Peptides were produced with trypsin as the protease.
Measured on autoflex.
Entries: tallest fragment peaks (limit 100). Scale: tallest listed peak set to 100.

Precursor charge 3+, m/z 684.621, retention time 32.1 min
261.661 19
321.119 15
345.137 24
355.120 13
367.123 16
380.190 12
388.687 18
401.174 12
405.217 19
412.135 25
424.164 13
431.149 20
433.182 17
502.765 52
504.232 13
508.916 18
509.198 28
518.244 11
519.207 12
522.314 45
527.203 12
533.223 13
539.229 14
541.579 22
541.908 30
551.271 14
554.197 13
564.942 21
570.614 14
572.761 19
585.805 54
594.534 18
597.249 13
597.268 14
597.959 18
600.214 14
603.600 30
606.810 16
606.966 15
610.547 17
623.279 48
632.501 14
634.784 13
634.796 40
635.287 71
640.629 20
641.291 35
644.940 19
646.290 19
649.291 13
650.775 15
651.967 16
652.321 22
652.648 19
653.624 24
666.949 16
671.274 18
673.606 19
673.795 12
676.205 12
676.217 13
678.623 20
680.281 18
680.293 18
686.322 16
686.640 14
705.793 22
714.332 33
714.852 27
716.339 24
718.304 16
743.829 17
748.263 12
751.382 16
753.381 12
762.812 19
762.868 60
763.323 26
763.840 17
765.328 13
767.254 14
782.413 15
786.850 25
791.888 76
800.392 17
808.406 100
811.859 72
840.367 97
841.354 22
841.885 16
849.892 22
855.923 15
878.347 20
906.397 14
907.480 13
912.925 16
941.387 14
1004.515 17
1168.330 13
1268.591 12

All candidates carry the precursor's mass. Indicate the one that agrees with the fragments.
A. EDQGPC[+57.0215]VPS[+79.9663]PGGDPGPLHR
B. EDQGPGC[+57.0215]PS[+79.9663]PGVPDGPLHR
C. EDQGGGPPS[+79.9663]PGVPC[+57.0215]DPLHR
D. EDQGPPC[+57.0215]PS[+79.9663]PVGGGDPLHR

Candidate D: EDQGPPC[+57.0215]PS[+79.9663]PVGGGDPLHR.

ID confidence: confident
What each peak is: [(808.406, "y8"), (840.367, "y16++"), (811.859, "y15++"), (762.868, "y15-H3PO4++"), (585.805, "y12-H3PO4++"), (502.765, "y10++"), (522.314, "y4"), (634.796, "y12++"), (714.332, "y14-H3PO4++"), (509.198, "b5-H2O"), (763.323, "y14++"), (345.137, "a3"), (705.793, "y13-H2O++"), (678.623, "prec-H2O+++"), (261.661, "y4++"), (1004.515, "y10"), (912.925, "y18-H3PO4++"), (751.382, "y7"), (651.967, "prec-H3PO4+++"), (767.254, "b7-NH3"), (907.480, "y9"), (355.120, "b3-H2O"), (1268.591, "y12"), (380.190, "int. QGPP"), (527.203, "b5")]